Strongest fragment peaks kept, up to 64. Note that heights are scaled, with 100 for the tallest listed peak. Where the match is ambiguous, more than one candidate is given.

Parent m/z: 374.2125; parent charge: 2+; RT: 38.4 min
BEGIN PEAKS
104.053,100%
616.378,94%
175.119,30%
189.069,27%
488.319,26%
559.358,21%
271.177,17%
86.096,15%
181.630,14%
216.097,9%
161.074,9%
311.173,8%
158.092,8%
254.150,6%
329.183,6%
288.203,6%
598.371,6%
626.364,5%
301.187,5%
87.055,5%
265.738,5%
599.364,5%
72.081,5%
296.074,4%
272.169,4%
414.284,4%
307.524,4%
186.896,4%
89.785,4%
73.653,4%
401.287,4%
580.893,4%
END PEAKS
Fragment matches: {"86.096": "immonium L/I", "104.053": "immonium M", "158.092": "y1-NH3", "161.074": "a2", "175.119": "y1", "189.069": "b2", "216.097": "internal-GAS", "271.177": "y2-NH3", "288.203": "y2", "329.183": "internal-GASL", "401.287": "y3", "488.319": "y4", "559.358": "y5", "598.371": "y6-H2O", "616.378": "y6"}
Top candidate: MGASLLR
Est. probability: 0.50
Other contenders: MGASILR, probability 0.50
These differ only by I and L, which have the same mass.

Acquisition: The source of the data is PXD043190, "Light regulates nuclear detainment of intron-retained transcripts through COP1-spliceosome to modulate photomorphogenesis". Origin (species): Arabidopsis thaliana. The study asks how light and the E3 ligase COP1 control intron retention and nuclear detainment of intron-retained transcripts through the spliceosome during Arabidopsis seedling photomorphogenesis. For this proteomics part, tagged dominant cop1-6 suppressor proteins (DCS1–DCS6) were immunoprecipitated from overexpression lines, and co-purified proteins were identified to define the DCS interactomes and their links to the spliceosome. Experimental condition: genotype: DCS1 overexpression (YFP tag); treatment: immunoprecipitation bait DCS1 (YFP tag). enzyme=trypsin. Recorded with HCD fragmentation (instrument: Orbitrap Fusion).